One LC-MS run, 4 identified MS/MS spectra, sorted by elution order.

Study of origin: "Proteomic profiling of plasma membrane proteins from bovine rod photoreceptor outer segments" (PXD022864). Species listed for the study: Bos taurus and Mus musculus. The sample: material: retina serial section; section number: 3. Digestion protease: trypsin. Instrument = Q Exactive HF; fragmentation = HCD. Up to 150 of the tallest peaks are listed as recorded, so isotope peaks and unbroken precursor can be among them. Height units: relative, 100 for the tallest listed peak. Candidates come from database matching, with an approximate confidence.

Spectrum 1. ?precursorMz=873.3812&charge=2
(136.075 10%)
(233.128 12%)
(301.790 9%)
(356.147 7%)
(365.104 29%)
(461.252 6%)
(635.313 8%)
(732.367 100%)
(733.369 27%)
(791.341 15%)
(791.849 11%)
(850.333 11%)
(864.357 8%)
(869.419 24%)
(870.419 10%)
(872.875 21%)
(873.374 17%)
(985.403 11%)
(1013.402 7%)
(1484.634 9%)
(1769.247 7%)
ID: YPEEDNQHPSSAQSR with an M+1 precursor, probable
Matched intensity: 74%
Cleavages seen: 6 of 14
Measured neutral mass: 1744.748 Da (M+1 peak)
Interpreted peaks: 732.367 = y(7) | 733.369 = y(7) 13C | 869.419 = y(8) | 791.341 = y(14)^2 | 233.128 = a(2) | 985.403 = a(8) | 791.849 = y(14)^2 13C | 870.419 = y(8) 13C | 136.075 = imm. Y | 1484.634 = y(13) | 864.357 = parent-NH3^2 | 635.313 = y(6) | 1013.402 = b(8) | 356.147 = PEE internal | 461.252 = y(4)

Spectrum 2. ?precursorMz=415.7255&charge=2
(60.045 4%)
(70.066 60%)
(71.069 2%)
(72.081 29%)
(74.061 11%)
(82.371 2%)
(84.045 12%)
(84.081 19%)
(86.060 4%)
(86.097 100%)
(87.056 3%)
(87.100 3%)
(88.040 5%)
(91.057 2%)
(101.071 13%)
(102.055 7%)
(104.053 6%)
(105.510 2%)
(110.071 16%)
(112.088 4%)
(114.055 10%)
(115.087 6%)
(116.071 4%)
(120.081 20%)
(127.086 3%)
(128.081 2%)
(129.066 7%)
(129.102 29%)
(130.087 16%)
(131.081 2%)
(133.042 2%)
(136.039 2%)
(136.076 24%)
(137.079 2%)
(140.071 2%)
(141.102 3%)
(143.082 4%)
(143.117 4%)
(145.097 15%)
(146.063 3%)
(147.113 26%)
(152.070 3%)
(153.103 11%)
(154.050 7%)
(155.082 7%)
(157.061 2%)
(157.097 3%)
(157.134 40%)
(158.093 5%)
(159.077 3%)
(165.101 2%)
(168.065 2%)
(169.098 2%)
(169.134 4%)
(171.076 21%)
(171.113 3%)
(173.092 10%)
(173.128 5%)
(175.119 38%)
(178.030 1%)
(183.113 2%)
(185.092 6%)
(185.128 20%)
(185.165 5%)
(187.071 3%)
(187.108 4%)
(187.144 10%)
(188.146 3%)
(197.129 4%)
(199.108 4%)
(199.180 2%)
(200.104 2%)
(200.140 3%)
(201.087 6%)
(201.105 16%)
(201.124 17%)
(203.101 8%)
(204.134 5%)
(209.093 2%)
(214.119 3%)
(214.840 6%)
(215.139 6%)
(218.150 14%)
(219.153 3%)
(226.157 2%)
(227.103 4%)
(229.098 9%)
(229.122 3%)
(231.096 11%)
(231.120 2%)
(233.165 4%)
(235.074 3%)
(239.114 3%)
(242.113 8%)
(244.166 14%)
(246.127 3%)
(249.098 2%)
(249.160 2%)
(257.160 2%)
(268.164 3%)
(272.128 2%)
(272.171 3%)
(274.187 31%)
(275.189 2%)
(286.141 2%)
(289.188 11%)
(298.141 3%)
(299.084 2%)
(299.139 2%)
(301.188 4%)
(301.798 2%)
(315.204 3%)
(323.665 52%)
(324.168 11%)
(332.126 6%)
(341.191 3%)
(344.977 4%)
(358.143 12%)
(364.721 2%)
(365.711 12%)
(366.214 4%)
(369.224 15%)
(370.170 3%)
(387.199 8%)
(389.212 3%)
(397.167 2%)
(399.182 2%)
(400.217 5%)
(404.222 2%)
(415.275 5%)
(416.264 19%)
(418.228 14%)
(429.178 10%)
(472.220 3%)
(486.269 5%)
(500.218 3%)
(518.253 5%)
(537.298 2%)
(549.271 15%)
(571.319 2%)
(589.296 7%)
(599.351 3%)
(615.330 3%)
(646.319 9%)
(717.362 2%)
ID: LAPMEAAK, confident
Error: -0.4 ppm
Matched intensity: 45%
Cleavages seen: 7 of 7
Measured neutral mass: 829.436 Da
Interpreted peaks: 86.097 = imm. L/I | 70.066 = imm. P | 323.665 = y(6)^2 | 157.134 = a(2) | 129.102 = y(1)-H2O | 147.113 = y(1) | 185.128 = b(2) | 84.081 = imm. K-NH3 | 201.124 = y(2)-NH3 | 130.087 = y(1)-NH3 | 201.105 = y(4)-NH3^2 | 549.271 = y(5) | 218.150 = y(2) | 418.228 = y(4) | 358.143 = PME internal | 84.045 = imm. E-H2O | 289.188 = y(3) | 324.168 = y(6)^2 13C | 429.178 = APME internal | 646.319 = y(6) | 102.055 = imm. E | 104.053 = imm. M | 332.126 = MEA internal | 400.217 = y(4)-H2O | 87.100 = imm. L/I 13C | 500.218 = PMEAA internal | 219.153 = y(2) 13C | 200.140 = y(2)-H2O | 717.362 = y(7) | 71.069 = imm. P 13C

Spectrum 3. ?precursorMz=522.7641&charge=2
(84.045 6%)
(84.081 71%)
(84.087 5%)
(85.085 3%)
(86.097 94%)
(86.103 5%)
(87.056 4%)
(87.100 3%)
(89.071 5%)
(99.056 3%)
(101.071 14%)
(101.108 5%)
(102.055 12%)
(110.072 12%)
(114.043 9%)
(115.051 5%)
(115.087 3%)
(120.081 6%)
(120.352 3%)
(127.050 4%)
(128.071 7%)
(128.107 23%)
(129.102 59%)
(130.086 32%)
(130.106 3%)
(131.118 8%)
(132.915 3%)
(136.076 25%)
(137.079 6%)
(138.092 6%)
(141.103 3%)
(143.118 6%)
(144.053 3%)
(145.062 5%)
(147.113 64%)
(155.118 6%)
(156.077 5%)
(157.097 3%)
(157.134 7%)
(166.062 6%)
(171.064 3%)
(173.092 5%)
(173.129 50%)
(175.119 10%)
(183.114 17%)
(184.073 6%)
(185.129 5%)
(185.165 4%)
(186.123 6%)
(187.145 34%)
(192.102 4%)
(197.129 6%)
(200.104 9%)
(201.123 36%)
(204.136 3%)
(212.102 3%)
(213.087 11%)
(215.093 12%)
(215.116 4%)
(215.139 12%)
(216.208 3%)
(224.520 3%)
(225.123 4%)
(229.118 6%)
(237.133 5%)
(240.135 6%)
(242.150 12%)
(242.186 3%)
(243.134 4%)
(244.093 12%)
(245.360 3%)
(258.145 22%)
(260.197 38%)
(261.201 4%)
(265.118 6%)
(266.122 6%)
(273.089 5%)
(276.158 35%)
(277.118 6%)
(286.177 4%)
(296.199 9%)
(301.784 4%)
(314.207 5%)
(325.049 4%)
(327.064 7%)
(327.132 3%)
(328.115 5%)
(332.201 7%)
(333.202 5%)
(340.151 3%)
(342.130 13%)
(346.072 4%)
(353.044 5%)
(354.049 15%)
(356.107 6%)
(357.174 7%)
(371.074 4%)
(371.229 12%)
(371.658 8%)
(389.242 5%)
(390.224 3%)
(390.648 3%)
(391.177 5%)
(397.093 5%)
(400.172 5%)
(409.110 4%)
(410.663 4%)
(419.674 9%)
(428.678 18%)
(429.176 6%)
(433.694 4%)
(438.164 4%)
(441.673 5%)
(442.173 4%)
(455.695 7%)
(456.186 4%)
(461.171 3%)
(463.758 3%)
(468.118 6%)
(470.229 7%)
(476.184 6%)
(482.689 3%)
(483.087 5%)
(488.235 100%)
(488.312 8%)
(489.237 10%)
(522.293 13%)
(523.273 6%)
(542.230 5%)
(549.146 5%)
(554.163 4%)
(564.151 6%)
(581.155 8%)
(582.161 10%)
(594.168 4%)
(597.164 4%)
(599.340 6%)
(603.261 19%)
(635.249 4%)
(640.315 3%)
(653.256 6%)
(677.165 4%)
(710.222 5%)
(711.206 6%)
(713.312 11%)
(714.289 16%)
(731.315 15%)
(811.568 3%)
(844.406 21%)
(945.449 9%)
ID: VTLQDPDEK, confident
Error: +0.1 ppm
Matched intensity: 56%
Cleavages seen: 8 of 8
Measured neutral mass: 1043.514 Da
Interpreted peaks: 488.235 = y(4) | 86.097 = imm. L/I | 84.081 = imm. K-NH3 | 147.113 = y(1) | 129.102 = y(1)-H2O | 173.129 = a(2) | 201.123 = b(2) | 276.158 = y(2) | 187.145 = TL-CO internal | 130.086 = y(1)-NH3 | 258.145 = y(2)-H2O | 844.406 = y(7) | 603.261 = y(5) | 183.114 = b(2)-H2O | 714.289 = y(6)-NH3 | 731.315 = y(6) | 101.071 = imm. Q | 342.130 = PDE internal | 215.139 = TL internal | 102.055 = imm. E | 242.150 = LQ internal | 244.093 = QD internal | 213.087 = DP internal | 713.312 = y(6)-H2O | 489.237 = y(4) 13C | 945.449 = y(8) | 296.199 = b(3)-H2O | 357.174 = LQD internal | 470.229 = y(4)-H2O | 84.045 = imm. E-H2O | 197.129 = TL-H2O internal | 391.177 = y(3) | 101.108 = imm. K | 328.115 = DPD internal | 314.207 = b(3) | 87.100 = imm. L/I 13C | 85.085 = imm. K-NH3 13C | 130.106 = y(1)-H2O 13C

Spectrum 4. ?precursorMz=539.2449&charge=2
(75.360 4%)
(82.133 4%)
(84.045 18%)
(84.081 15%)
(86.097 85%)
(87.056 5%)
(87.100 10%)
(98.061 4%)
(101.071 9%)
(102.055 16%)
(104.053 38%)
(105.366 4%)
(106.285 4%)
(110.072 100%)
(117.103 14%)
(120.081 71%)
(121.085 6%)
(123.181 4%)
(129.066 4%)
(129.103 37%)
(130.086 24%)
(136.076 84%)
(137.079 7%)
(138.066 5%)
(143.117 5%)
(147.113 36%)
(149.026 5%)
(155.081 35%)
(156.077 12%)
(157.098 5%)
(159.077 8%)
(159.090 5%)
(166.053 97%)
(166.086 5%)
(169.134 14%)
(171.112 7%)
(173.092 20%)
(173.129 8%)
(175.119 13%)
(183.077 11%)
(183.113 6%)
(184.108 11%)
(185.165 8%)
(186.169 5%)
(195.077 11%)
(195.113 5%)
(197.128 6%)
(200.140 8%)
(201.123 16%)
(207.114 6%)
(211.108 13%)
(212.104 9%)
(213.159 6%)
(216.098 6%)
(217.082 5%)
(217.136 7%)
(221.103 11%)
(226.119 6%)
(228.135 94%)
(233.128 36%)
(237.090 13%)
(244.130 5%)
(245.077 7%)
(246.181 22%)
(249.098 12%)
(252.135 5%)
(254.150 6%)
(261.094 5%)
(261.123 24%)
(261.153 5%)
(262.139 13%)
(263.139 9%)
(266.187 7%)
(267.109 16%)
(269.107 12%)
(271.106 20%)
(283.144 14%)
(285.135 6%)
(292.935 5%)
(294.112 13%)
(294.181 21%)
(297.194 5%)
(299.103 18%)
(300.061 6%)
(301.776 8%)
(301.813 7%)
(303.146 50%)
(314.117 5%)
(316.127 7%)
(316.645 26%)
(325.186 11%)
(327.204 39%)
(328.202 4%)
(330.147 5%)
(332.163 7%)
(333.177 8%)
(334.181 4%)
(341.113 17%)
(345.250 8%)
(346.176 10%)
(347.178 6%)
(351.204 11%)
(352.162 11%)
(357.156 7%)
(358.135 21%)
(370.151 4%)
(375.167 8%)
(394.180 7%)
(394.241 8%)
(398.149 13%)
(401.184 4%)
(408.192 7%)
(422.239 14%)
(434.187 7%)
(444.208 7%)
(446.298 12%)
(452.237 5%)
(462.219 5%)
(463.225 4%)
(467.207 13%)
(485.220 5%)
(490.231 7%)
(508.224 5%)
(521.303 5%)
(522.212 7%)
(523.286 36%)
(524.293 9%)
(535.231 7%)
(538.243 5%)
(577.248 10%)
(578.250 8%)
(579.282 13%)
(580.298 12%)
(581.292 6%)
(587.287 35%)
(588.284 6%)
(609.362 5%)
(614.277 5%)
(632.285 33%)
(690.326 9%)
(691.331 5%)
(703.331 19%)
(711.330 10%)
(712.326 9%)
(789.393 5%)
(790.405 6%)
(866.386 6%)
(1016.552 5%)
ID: NPYAPTMHF, probable
Error: +0.3 ppm
Matched intensity: 28%
Cleavages seen: 7 of 8
Measured neutral mass: 1076.475 Da
Interpreted peaks: 110.072 = imm. H | 136.076 = imm. Y | 120.081 = imm. F | 303.146 = y(2) | 104.053 = imm. M | 632.285 = y(5) | 316.645 = y(5)^2 | 358.135 = b(3)-NH3 | 703.331 = y(6) | 467.207 = PTMH internal | 195.077 = b(2)-NH3 | 352.162 = y(6)^2 | 184.108 = a(2) | 212.104 = b(2) | 375.167 = b(3) | 357.156 = b(3)-H2O | 535.231 = y(4) | 137.079 = imm. Y 13C | 332.163 = PYA internal | 434.187 = y(3) | 121.085 = imm. F 13C | 285.135 = y(2)-H2O | 866.386 = y(7) | 614.277 = y(5)-H2O | 87.056 = a(1) | 166.086 = y(1) | 330.147 = PTM internal | 401.184 = APTM internal | 370.151 = TMH internal